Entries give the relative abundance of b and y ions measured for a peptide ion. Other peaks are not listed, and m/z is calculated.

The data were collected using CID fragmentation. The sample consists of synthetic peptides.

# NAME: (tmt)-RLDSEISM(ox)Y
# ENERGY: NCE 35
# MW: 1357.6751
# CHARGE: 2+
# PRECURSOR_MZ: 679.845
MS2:
> 329.117 <110> y2
> 351.211 <30> b4(2+)
> 386.271 <60> b1
> 416.149 <420> y3
> 472.274 <290> b6(2+)
> 499.355 <40> b2
> 515.790 <490> b7(2+)
> 529.233 <70> y4
> 589.308 <910> b8(2+)
> 614.382 <1000> b3
> 658.275 <90> y5
> 701.414 <50> b4
> 745.307 <210> y6
> 830.457 <290> b5
> 943.541 <440> b6
> 973.418 <10> y8
> 1030.573 <240> b7
> 1177.608 <20> b8
END

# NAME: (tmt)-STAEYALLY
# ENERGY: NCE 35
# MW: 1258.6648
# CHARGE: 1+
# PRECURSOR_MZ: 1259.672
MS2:
> 418.250 <20> b2
> 489.287 <40> b3
> 618.330 <250> b4
> 781.393 <360> b5
> 852.430 <750> b6
> 965.514 <1000> b7
> 1078.598 <900> b8
END

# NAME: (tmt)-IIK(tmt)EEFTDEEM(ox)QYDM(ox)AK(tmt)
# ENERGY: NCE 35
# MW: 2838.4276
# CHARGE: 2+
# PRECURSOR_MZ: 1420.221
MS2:
> 594.348 <333> y3
> 1071.681 <333> b5
> 1319.797 <167> b7
> 1405.618 <167> y9
> 1434.824 <1000> b8
> 1563.867 <167> b9
> 1692.910 <167> b10
END

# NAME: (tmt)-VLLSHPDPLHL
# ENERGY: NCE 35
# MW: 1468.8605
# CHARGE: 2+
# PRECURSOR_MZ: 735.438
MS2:
> 269.161 <180> y2
> 329.239 <60> b1
> 382.245 <20> y3
> 390.252 <10> b5(2+)
> 442.323 <70> b2
> 479.298 <450> y4
> 496.292 <170> b7(2+)
> 544.819 <30> b8(2+)
> 555.407 <110> b3
> 594.325 <20> y5
> 601.361 <180> b9(2+)
> 642.439 <150> b4
> 669.890 <710> b10(2+)
> 691.377 <300> y6
> 779.498 <350> b5
> 828.436 <30> y7
> 915.468 <40> y8
> 991.577 <1000> b7
> 1028.552 <30> y9
> 1141.636 <70> y10
> 1201.714 <200> b9
END

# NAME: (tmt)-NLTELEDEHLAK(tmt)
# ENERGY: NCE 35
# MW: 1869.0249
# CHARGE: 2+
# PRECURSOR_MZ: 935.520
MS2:
> 344.213 <180> b1
> 376.276 <360> y1
> 447.313 <440> y2
> 457.297 <210> b2
> 558.345 <200> b3
> 560.397 <270> y3
> 655.825 <110> b9(2+)
> 687.387 <570> b4
> 697.456 <480> y4
> 707.375 <20> y10(2+)
> 712.367 <50> b10(2+)
> 747.885 <70> b11(2+)
> 763.917 <30> y11(2+)
> 800.472 <380> b5
> 826.498 <800> y5
> 929.514 <10> b6
> 941.525 <130> y6
> 1044.541 <1000> b7
> 1070.568 <260> y7
> 1173.584 <410> b8
> 1183.652 <380> y8
> 1310.643 <300> b9
> 1312.695 <160> y9
> 1413.742 <240> y10
> 1423.727 <220> b10
> 1494.764 <210> b11
> 1526.826 <100> y11
END

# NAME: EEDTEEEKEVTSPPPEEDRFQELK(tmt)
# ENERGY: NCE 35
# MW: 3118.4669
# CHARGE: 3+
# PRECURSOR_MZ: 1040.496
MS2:
> 376.276 <110> y1
> 447.268 <10> y5(2+)
> 489.360 <110> y2
> 525.319 <240> y6(2+)
> 560.220 <10> b9(2+)
> 582.832 <90> y7(2+)
> 604.210 <110> b5
> 618.402 <30> y3
> 647.354 <100> y8(2+)
> 660.278 <20> b11(2+)
> 703.794 <60> b12(2+)
> 711.875 <10> y9(2+)
> 733.252 <20> b6
> 746.461 <40> y4
> 752.320 <30> b13(2+)
> 760.401 <120> y10(2+)
> 800.847 <50> b14(2+)
> 808.928 <200> y11(2+)
> 849.373 <170> b15(2+)
> 857.454 <1000> y12(2+)
> 862.295 <50> b7
> 893.529 <100> y5
> 900.970 <310> y13(2+)
> 951.494 <150> y14(2+)
> 978.416 <210> b17(2+)
> 990.390 <50> b8
> 1001.028 <100> y15(2+)
> 1049.630 <60> y6
> 1065.549 <10> y16(2+)
> 1113.980 <20> b19(2+)
> 1119.432 <20> b9
> 1129.597 <20> y17(2+)
> 1164.657 <30> y7
> 1187.514 <30> b20(2+)
> 1194.118 <10> y18(2+)
> 1218.501 <20> b10
> 1251.543 <50> b21(2+)
> 1293.700 <30> y8
> 1316.064 <170> b22(2+)
> 1319.548 <180> b11
> 1323.161 <30> y20(2+)
> 1372.606 <110> b23(2+)
> 1373.685 <80> y21(2+)
> 1406.581 <220> b12
> 1422.743 <10> y9
> 1503.633 <30> b13
> 1519.795 <40> y10
> 1600.686 <20> b14
> 1616.848 <60> y11
> 1697.739 <10> b15
> 1713.901 <60> y12
> 1800.933 <20> y13
END